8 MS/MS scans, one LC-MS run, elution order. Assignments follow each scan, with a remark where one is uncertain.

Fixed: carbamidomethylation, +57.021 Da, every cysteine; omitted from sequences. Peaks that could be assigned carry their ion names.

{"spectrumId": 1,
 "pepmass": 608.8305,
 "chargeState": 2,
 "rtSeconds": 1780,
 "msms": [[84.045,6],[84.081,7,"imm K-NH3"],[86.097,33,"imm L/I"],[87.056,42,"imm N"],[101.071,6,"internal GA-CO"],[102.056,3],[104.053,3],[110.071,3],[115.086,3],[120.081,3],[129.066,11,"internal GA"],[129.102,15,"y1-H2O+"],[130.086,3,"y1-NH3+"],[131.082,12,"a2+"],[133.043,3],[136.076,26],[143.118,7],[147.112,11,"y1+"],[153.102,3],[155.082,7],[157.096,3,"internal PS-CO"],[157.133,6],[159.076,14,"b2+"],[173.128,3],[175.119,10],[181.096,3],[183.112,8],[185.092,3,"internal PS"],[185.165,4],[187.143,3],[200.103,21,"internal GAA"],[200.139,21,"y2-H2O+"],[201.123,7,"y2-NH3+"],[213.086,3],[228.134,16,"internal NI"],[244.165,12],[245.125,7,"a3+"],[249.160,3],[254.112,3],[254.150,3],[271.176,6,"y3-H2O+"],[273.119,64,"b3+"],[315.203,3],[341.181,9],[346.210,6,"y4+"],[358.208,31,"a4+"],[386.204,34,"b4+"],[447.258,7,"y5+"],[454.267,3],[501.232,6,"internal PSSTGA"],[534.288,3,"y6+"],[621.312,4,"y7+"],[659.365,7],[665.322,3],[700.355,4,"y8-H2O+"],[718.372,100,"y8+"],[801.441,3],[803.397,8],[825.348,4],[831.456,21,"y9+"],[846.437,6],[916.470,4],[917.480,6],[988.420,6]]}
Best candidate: SANIIPSSTGAAK [very strong]
Elemental formula: C51H89N15O19; Precursor error: +0.4 ppm; Observed mass: 1215.646 Da; Specificity: one end was not made by the enzyme; Order not shown by the fragments: S1-A2, G10-A12

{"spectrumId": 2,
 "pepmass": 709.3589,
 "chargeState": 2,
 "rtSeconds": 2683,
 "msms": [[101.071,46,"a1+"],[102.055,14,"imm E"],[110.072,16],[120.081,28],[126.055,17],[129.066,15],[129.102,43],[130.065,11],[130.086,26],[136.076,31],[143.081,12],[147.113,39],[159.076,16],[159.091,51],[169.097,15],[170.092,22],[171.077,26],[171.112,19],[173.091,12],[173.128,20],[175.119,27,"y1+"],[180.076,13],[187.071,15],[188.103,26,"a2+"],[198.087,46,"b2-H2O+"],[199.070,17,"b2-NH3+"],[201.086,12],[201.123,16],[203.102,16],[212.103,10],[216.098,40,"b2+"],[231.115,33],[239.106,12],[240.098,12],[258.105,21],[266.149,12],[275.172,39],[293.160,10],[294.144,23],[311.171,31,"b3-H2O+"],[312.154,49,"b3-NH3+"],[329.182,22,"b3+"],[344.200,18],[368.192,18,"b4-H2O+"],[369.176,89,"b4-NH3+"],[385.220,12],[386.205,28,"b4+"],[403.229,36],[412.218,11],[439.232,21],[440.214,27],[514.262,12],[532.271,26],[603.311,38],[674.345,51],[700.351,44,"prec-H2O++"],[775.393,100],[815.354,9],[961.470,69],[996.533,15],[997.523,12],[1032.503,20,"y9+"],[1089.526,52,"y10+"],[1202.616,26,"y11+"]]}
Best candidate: QSIGEPGTQLTMR [moderate]
Observed mass: 1416.703 Da

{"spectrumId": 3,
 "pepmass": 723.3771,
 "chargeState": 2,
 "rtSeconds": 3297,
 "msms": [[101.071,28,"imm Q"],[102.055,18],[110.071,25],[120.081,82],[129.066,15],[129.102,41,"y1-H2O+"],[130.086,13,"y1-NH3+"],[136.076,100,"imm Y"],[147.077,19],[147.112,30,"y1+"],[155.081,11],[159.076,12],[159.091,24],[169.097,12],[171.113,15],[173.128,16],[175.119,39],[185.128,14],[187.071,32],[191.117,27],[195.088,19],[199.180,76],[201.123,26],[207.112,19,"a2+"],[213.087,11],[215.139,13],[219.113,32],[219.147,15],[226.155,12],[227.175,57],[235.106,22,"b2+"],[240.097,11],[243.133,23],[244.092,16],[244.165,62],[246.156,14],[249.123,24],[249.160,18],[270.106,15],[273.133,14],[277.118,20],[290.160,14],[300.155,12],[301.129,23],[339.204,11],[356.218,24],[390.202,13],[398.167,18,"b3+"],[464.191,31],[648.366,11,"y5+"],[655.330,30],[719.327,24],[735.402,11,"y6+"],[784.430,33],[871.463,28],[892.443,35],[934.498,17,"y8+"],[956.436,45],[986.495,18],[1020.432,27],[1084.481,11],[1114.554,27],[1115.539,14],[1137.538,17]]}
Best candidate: YAYLAQSPQLYK isolated at M+1 [moderate]
Observed mass: 1444.740 Da (M+1 peak)

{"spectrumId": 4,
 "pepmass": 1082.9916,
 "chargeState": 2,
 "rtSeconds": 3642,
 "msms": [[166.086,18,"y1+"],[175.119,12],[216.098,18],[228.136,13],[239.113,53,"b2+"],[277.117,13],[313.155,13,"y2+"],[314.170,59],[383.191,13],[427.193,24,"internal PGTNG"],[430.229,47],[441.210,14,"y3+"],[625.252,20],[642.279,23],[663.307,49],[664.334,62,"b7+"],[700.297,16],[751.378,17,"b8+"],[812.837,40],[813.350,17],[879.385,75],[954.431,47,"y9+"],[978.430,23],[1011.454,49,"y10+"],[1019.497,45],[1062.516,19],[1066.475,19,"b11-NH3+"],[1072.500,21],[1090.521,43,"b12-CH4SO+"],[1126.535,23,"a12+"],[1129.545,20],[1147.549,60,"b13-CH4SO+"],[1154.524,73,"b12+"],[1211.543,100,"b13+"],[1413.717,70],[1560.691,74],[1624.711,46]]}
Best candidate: HTGPGTLSM[Oxidation]ANAGPGTNGSQFF [strong]
Elemental formula: C92H137N27O32S; Precursor error: +2.0 ppm; Observed mass: 2163.969 Da; Specificity: one end was not made by the enzyme; Order not shown by the fragments: H1-T2, G3-L7, M9-A12, P14-S19

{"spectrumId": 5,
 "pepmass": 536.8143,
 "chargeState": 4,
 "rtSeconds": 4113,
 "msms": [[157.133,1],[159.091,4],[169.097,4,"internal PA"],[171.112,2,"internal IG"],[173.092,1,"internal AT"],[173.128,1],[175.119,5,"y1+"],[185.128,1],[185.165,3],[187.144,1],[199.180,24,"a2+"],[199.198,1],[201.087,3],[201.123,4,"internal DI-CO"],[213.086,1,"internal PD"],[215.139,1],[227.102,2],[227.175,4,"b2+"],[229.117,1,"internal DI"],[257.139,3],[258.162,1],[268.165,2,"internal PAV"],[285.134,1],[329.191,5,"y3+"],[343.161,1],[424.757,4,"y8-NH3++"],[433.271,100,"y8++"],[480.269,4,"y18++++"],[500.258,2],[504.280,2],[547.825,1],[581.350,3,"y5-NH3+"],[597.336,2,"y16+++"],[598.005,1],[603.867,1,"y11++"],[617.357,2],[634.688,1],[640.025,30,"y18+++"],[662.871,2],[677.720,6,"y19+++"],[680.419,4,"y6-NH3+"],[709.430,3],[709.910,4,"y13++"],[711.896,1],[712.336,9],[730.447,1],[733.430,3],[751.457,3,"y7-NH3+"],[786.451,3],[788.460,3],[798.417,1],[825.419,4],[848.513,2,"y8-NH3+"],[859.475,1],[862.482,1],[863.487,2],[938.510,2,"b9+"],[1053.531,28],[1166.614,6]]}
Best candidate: IIGATNRPDIIDPAVLRPGR [strong]
Elemental formula: C94H162N30O27; Precursor error: +2.6 ppm; Observed mass: 2143.228 Da; Specificity: one end was not made by the enzyme; Order not shown by the fragments: G3-A4, T5-R7, P8-D9, I10-D12, P13-R17, P18-G19

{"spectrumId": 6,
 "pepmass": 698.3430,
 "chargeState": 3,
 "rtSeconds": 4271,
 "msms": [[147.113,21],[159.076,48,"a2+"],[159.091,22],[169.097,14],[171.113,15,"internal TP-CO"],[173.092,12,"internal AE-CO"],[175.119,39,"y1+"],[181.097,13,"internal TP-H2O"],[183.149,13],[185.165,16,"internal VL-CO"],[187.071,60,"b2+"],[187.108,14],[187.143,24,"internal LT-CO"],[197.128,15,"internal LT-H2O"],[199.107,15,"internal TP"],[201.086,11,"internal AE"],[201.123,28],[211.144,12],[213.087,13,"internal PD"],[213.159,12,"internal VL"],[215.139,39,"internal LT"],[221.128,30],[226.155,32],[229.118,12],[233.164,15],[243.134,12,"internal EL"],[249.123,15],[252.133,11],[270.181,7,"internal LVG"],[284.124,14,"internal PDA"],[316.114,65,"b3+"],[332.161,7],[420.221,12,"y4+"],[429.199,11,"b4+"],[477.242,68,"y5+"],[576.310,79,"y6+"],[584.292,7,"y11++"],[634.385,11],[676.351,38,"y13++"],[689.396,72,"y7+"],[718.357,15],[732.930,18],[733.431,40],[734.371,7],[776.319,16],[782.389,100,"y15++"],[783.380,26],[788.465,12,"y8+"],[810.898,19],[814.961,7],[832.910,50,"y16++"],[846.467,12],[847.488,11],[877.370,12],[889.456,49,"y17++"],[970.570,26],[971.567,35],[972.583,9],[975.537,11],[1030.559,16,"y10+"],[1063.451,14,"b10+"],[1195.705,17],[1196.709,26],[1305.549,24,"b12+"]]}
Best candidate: DAELTPDAIDQNVLVGGSTR with a sodium ion in place of a proton (+21.982 Da) (unlocalised) [strong]
Observed mass: 2092.007 Da

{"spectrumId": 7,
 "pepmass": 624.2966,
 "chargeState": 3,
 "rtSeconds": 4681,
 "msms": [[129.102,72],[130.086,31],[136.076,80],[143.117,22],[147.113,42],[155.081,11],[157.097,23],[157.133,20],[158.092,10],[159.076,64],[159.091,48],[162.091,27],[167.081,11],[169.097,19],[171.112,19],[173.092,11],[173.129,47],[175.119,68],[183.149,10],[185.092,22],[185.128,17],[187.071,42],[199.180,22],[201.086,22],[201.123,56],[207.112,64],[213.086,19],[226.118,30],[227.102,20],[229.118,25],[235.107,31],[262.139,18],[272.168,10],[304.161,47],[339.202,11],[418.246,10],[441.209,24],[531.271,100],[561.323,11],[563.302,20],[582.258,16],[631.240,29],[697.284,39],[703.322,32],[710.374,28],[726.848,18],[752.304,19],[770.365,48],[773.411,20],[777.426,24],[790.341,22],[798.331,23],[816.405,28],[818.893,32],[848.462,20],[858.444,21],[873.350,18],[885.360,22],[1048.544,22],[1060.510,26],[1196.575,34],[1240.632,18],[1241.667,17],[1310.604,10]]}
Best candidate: no reliable match
Observed mass: 1869.868 Da

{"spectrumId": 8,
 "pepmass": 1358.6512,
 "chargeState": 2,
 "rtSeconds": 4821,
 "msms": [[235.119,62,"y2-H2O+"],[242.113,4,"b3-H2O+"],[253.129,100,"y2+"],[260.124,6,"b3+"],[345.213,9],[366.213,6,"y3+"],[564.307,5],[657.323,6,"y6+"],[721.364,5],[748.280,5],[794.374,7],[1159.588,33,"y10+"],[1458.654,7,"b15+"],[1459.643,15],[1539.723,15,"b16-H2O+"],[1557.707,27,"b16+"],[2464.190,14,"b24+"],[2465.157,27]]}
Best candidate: TTGIVMDSGDGVSHTVPIYEGYALPH [weak]
Observed mass: 2715.288 Da

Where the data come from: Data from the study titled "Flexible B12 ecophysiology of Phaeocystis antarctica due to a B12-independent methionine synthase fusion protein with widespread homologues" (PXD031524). Sample from Phaeocystis antarctica. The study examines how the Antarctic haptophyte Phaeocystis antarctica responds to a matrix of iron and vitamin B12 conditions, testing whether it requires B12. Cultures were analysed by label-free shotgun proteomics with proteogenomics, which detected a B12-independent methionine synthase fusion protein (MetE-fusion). The enzyme used for digestion was trypsin. Instrument | Q Exactive.